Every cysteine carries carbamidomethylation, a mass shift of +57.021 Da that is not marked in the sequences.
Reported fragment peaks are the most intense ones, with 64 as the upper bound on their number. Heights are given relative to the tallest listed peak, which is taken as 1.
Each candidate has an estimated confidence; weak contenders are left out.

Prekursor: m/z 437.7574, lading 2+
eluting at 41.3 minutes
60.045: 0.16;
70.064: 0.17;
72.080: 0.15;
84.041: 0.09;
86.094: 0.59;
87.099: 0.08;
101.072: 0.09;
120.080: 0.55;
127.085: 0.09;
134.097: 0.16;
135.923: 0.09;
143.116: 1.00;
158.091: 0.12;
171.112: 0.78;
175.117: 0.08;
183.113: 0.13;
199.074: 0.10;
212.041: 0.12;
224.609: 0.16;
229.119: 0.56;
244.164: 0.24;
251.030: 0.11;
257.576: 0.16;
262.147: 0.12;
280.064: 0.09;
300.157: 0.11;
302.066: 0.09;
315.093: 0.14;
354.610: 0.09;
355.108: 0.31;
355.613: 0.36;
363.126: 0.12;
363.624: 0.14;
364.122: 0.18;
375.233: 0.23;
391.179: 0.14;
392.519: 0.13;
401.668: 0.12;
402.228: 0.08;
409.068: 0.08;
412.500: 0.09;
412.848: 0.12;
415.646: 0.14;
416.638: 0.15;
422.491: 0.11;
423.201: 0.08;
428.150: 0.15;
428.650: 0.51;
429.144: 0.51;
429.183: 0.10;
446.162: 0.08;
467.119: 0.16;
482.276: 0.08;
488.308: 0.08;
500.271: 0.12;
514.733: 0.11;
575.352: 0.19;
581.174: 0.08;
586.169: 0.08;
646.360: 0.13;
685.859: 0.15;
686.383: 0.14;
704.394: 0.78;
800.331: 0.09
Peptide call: AVESLLSR
Estimated confidence: 0.99
Mods: none
Molecular formula: C37H67N11O13
Precursor error: +9.4 ppm
Share of listed intensity explained: 37%
Bonds covered: 6 of 7
From protein: SAM-dependent methyltransferase (HFX_1144, I3R3Q0)
Taxon: Haloferax mediterranei
Precursor neutral mass: 873.500 Da
Fragment ions:
immonium S: 60.045
immonium V: 72.080
immonium L/I: 86.094
a2: 143.116
y1-NH3: 158.091
b2: 171.112
y1: 175.117
y2: 262.147
b3: 300.157
y3: 375.233
y7²⁺: 402.228
b5: 500.271
y5: 575.352
y6-H2O: 686.383
y6: 704.394

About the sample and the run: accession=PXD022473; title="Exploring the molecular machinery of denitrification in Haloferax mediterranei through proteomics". The material is from Haloferax mediterranei ATCC 33500. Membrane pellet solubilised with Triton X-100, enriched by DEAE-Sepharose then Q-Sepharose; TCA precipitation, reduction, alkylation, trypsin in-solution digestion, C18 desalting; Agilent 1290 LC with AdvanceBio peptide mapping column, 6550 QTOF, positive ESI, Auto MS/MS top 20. Recorded for this sample: strain: R-4 (ATCC 33500); material: membrane fraction (detergent micelles); genotype: wild type; treatment: anaerobic with 50 mM nitrate (denitrifying); time: 6 days anaerobic incubation; medium: 20% salt water with 0.5% yeast extract; extract: Triton X-100 solubilised membrane proteins; method: reversed-phase peptide LC, positive ESI QTOF, Auto MS/MS. The peptides result from digestion with trypsin. Peptide fragmentation: CID.